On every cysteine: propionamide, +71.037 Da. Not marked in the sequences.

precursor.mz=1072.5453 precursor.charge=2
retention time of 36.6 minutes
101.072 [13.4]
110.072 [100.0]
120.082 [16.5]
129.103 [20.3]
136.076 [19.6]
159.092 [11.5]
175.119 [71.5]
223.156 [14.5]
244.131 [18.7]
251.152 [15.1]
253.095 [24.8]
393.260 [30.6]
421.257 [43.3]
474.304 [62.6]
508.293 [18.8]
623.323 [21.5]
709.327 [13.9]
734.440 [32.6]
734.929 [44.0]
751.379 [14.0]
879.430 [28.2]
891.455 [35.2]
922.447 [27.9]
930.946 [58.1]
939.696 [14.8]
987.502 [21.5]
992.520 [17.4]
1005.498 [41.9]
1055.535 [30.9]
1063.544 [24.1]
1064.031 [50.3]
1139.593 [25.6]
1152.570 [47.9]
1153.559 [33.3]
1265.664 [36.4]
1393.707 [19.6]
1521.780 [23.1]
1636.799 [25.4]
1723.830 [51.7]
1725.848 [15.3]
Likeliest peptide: GLLHSDQQLFNGGSTDSIVR
Confidence in the match: confident, 99%
Modifications: none
Error: +4.8 ppm
Matched intensity: 77%
Cleavages seen: 12 of 19
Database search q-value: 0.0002
Neutral mass: 2143.076 Da
Order not shown by the fragments: G1-L2, G12-D16, S17-V19
Annotated peaks: [(101.072, "imm Q"), (110.072, "imm H"), (120.082, "imm F"), (175.119, "y1"), (223.156, "int LH-CO"), (251.152, "int LH"), (393.260, "a4"), (421.257, "b4"), (474.304, "y4"), (508.293, "b5"), (623.323, "b6"), (751.379, "b7"), (879.430, "b8"), (891.455, "y9"), (922.447, "y17-NH3++"), (930.946, "y17++"), (987.502, "y18++"), (992.520, "b9"), (1005.498, "y10"), (1063.544, "p-H2O++"), (1064.031, "p-NH3++"), (1139.593, "b10"), (1152.570, "y11"), (1265.664, "y12"), (1393.707, "y13"), (1521.780, "y14"), (1636.799, "y15"), (1723.830, "y16")]

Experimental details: Proteins were cut into peptides with trypsin. Instrument of acquisition: Q Exactive.